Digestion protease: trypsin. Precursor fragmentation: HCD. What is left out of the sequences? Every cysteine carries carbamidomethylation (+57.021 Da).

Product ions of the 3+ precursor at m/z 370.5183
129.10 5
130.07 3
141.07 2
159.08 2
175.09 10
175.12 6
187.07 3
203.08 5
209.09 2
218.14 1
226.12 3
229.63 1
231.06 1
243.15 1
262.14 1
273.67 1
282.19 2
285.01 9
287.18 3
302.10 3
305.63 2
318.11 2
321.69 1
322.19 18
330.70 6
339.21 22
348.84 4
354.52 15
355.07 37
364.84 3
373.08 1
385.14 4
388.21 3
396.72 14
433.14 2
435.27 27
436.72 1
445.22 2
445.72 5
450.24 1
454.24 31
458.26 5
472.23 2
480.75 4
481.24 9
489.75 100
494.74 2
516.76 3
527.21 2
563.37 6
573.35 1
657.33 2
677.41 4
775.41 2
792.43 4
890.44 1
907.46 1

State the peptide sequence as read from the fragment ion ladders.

Precursor neutral mass is 1108.533 Da (m/z 370.5183, charge state 3+).

y series, reading in from the C-terminus, initial value water plus a proton (19.018):
y1 175.12: +156.10 = R
y2 322.19: +147.07 = F
y3 435.27: +113.08 = L/I
y4 563.37: +128.10 = K
y5 677.41: +114.04 = N
y6 792.43: +115.02 = D
y7 907.46: +115.03 = D
Last y ion to MH+: 202.08 = maybe A + M, or T + T; order not shown

b series (read from the N-terminus; start 1.007, a proton):
b2 203.08: +202.07 = maybe A + M, or D + S; order not shown
b3 318.11: +115.03 = D
b4 433.14: +115.03 = D

Partial sequence: (202.07 Da)DDNKLFR. Each L may be isoleucine.

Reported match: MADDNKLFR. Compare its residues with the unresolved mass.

The gap of 202.07 is MA, calculated 202.078.
The whole peptide comes to 1108.534 Da, against 1108.533 measured.

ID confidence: 0.99
Fragment assignments: y(1) +R at 175.12 | y(2) +F at 322.19 | y(3) +L at 435.27 | y(3)^2 at 218.14 | y(4) +K at 563.37 | y(4)^2 at 282.19 | y(5) +N at 677.41 | y(5)^2 at 339.21 | y(6) +D at 792.43 | y(6)^2 at 396.72 | y(7) +D at 907.46 | y(7)^2 at 454.24 | y(8)^2 +A at 489.75 | b(2) +MA at 203.08 | b(3) +D at 318.11 | b(4) +D at 433.14 | y(4)-NH3^2 at 273.67 | y(5)-NH3^2 at 330.70 | y(6)-NH3 at 775.41 | y(6)-NH3^2 at 388.21 | y(7)-NH3 at 890.44 | y(7)-NH3^2 at 445.72 | y(8)-H2O^2 at 480.75 | y(8)-NH3^2 at 481.24 | a(2) at 175.09 | precursor-NH3^3 at 364.84 | int AD-CO at 159.08 | int AD at 187.07 | int DD at 231.06 | int NK at 243.15 | int ADD at 302.10